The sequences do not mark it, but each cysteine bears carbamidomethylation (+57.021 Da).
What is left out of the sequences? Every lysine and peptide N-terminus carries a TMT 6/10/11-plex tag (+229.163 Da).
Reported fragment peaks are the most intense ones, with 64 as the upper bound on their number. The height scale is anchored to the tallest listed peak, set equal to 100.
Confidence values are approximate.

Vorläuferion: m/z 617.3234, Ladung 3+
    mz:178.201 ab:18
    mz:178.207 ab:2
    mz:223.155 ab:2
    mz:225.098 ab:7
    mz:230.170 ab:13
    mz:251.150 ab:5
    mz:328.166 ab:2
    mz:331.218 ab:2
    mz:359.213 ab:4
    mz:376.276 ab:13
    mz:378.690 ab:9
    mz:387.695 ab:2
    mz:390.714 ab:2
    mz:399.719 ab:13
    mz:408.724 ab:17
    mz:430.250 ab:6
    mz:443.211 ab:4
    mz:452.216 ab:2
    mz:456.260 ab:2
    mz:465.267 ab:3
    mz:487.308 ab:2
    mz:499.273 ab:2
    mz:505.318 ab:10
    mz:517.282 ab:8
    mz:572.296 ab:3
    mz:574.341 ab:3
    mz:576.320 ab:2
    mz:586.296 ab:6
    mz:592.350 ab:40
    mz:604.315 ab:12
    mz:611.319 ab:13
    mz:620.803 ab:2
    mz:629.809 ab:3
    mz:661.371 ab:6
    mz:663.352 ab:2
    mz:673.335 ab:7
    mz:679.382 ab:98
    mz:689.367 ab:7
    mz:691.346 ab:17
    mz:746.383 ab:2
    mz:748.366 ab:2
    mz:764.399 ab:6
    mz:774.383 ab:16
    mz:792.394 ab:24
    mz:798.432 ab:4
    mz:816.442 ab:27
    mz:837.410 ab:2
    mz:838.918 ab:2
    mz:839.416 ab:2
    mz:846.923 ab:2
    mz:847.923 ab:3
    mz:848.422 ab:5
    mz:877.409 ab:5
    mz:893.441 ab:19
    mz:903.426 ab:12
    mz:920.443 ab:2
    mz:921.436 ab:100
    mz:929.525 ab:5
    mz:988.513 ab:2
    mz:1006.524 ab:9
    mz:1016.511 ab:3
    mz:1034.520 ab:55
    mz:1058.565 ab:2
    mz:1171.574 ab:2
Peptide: EASSSTELHSSEK
Confidence: near certain, 99%
Chemical formula: C71[13C]8H130N18[15N]2O30
Calculated mass: 1848.9471 Da
Bond coverage: 12 of 12
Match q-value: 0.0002
From protein: 1-phosphatidylinositol 4,5-bisphosphate phosphodiesterase gamma-1 (Plcg1, Q62077)
Position in protein: 537-549
Organism: Mus musculus
Measured neutral mass: 1848.948 Da
Order taken from the database: none
Marked peaks: internal LH-CO (223.155) | internal HS (225.098) | cleaved tag (230.170) | internal LH (251.150) | a1 (331.218) | b1 (359.213) | y1 (376.276) | y5-H2O 2+ (399.719) | y5 2+ (408.724) | b2 (430.250) | y6-H2O 2+ (456.260) | y6 2+ (465.267) | y2-H2O (487.308) | b3-H2O (499.273) | y2 (505.318) | b3 (517.282) | y3-H2O (574.341) | a4 (576.320) | b9 2+ (586.296) | y3 (592.350) | b4 (604.315) | p-H2O 3+ (611.319) | b10-H2O 2+ (620.803) | b10 2+ (629.809) | y4-H2O (661.371) | a5 (663.352) | y4 (679.382) | b5 (691.346) | y12 2+ (746.383) | a6 (764.399) | b6-H2O (774.383) | b6 (792.394) | y5-H2O (798.432) | y5 (816.442) | a7 (893.441) | b7-H2O (903.426) | b7 (921.436) | y6 (929.525) | a8 (1006.524) | b8-H2O (1016.511) | b8 (1034.520) | y7 (1058.565) | b9 (1171.574)

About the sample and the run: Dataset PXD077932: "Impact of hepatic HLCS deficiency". Taxonomy: Mus musculus. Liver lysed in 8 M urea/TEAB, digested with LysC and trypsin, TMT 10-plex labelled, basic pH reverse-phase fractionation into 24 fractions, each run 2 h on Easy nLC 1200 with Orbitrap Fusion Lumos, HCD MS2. Sample conditions: run type: fraction series; material: liver; genotype: Hlcs floxed; time: 24 h fasted; tmt mix: eGFP-injected control and iCre-injected Hlcs liver knockout; fraction: 11. The digest was prepared with trypsin. These are HCD spectra acquired on Orbitrap Fusion Lumos.